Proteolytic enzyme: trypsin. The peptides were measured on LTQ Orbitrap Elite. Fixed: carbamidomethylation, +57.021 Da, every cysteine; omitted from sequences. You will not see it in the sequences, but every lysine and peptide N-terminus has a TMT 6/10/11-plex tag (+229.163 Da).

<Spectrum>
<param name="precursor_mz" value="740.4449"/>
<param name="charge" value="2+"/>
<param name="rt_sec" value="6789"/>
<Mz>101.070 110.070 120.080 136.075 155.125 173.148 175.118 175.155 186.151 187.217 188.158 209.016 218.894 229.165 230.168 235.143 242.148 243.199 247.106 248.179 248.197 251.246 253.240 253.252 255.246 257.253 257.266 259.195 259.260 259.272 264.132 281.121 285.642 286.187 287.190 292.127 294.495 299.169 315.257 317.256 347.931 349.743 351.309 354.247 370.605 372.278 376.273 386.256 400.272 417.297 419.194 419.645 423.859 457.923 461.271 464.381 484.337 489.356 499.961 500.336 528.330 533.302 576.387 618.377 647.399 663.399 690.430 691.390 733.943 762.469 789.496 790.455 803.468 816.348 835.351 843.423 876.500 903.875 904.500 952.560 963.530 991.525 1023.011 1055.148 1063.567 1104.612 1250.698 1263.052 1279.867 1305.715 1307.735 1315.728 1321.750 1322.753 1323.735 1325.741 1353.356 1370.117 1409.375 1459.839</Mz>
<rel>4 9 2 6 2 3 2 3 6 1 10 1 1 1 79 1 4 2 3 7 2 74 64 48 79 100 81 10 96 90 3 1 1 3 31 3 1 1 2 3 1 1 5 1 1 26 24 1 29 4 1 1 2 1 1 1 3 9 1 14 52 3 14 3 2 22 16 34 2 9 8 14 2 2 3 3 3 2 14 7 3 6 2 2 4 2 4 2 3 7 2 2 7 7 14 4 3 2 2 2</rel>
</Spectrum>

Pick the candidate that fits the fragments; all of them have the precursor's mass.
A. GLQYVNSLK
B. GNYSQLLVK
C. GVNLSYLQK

Answer: A

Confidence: 0.99
Ions assigned: y1 = 376.273 | y2 = 489.356 | y3 = 576.387 | y4 = 690.430 | y5 = 789.496 | y6 = 952.560 | b1 = 287.190 | b2 = 400.272 | b3 = 528.330 | b4 = 691.390 | b5 = 790.455 | b6 = 904.500 | b7 = 991.525 | b8 = 1104.612 | a1 = 259.195 | a2 = 372.278 | a3 = 500.336 | a4 = 663.399 | a5 = 762.469 | immonium Q = 101.070 | immonium Y = 136.075 | whole tag = 230.168